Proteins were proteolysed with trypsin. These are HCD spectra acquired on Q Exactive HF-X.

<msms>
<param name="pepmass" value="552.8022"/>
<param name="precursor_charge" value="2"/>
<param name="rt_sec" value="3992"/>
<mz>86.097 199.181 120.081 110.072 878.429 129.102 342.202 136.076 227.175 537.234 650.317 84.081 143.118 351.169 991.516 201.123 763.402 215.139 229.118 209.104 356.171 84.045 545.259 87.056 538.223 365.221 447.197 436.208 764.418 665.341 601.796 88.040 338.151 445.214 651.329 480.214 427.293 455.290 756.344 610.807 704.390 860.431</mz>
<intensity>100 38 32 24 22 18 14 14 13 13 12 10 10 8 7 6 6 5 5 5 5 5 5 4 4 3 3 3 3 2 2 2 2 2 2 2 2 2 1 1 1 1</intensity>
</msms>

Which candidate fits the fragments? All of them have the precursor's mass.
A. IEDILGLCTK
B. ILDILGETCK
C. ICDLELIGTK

B
Matched b and y fragment ions: 2 for A, 10 for B and 2 for C.

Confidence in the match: 99%
Fragment annotation: L/I immonium at 86.097, a2 at 199.181, y8 at 878.429, y1-H2O at 129.102, b3 at 342.202, b2 at 227.175, y5 at 537.234, y6 at 650.317, K-NH3 immonium at 84.081, y3 at 351.169, y9 at 991.516, int(LD-CO) at 201.123, y7 at 763.402, int(LD) at 229.118, E-H2O immonium at 84.045, D immonium at 88.040, y4 at 480.214, a4 at 427.293, b4 at 455.290